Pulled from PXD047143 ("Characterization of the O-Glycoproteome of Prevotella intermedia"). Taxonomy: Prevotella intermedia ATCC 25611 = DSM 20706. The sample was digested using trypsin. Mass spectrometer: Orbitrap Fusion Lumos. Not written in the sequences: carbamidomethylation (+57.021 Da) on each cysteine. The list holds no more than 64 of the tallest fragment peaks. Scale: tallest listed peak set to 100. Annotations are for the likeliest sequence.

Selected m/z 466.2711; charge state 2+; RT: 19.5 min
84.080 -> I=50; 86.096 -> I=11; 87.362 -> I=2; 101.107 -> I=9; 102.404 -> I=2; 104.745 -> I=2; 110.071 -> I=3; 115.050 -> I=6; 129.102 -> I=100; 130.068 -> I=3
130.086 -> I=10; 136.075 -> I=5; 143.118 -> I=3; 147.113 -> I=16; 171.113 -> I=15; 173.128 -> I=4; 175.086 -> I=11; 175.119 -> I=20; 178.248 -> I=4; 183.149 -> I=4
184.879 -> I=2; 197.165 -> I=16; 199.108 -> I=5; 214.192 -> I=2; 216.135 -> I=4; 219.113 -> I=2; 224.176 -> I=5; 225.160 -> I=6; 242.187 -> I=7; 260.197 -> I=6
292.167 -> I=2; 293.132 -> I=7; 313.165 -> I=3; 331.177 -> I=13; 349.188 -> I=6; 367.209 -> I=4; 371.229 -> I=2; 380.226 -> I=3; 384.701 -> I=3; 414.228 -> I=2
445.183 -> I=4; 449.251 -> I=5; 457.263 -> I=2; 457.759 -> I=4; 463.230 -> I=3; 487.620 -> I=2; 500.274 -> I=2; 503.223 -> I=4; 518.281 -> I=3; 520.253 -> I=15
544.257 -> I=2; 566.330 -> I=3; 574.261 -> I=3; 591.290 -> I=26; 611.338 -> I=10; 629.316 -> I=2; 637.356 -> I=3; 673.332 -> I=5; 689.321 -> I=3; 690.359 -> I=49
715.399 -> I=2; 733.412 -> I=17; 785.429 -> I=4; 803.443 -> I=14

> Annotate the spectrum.
y1 +K 147.113
y2 +W[Oxidation] 349.188
y3 +N 463.230
y4 +G 520.253
y5 +A 591.290
y6 +V 690.359
y7 +I 803.443
b2 +KI 242.187
b7 785.429
y1-H2O 129.102
y1-NH3 130.086
y2-H2O 331.177
y4-NH3 503.223
y5-NH3 574.261
y6-NH3 673.332
b2-H2O 224.176
b2-NH3 225.160
b6-NH3 566.330
a1 101.107
a2 214.192
p-H2O²⁺ 457.263
p-NH3²⁺ 457.759
internal AGNW[Oxidation] 445.183
imm(K-NH3) 84.080
imm(L/I) 86.096

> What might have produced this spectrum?
1. KIVAGNW[Oxidation]K (0.90)

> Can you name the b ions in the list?
b2 and b7.

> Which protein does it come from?
Triosephosphate isomerase (tpiA, A0A2M8TS90), residues 457 to 464.

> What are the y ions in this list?
y1, y2, y3, y4, y5, y6 and y7.

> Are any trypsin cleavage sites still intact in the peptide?
1 (after K1).